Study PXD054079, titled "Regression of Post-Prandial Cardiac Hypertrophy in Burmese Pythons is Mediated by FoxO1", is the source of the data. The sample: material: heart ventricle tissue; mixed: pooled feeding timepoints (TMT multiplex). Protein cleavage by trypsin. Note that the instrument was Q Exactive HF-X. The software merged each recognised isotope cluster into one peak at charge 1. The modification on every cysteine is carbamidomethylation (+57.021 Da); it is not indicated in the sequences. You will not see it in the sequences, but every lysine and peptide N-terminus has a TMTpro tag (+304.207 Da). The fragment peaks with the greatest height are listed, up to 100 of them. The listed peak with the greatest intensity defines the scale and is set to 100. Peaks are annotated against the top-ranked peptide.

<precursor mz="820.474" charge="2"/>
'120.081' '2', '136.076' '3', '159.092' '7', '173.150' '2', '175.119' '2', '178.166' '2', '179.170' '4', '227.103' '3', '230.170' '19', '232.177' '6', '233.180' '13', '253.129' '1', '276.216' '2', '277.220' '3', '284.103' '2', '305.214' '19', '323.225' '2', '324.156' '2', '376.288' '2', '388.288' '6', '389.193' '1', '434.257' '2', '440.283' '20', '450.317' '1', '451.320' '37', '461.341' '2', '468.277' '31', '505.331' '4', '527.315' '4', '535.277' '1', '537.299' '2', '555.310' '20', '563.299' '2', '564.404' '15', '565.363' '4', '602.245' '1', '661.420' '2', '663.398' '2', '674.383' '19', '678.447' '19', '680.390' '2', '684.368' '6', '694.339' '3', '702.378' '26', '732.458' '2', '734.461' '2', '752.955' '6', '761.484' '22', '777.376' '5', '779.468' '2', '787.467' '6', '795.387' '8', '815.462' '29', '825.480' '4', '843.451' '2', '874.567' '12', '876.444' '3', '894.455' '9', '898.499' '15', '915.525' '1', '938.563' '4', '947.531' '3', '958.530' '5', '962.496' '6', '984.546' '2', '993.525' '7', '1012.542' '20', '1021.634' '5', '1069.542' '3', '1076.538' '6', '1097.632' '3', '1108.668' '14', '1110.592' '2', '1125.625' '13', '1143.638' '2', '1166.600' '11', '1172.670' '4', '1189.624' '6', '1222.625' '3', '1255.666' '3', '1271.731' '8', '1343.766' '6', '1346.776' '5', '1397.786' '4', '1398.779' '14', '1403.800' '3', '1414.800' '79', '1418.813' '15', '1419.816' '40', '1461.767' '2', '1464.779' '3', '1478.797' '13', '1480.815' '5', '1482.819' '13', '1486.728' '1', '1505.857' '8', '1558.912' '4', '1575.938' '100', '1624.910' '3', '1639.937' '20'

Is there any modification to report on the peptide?
Yes, it has oxidation on M5.

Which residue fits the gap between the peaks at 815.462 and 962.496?
The spacing comes out at 147.034. That corresponds to methionine (M) with oxidation, residue mass 147.035.

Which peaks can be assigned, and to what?
F immonium at 120.081, Y immonium at 136.076, tag ion at 305.214, a1 at 440.283, y1 at 451.320, b1 at 468.277, a2 at 527.315, b2-H2O at 537.299, b2 at 555.310, y2 at 564.404, y3-NH3 at 661.420, a3 at 674.383, y3 at 678.447, b3-H2O at 684.368, b3 at 702.378, y4-CH4SO at 761.484, a4 at 787.467, b4 at 815.462, y4 at 825.480, y5-CH4SO at 874.567, b5-CH4SO at 898.499, y5 at 938.563, b5 at 962.496, b6-CH4SO at 1012.542, y6-CH4SO at 1021.634, b6 at 1076.538, y7-CH4SO at 1108.668, b7-CH4SO at 1125.625, y7 at 1172.670, b7 at 1189.624, parent at 1639.937

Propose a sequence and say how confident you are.
YSFLM(ox)NLK 99%

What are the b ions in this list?
b1, b2, b3, b4, b5, b6 and b7.

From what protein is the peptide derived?
Unconventional myosin-Ic (MYO1C, A0A9F2R652), residues 780 to 787.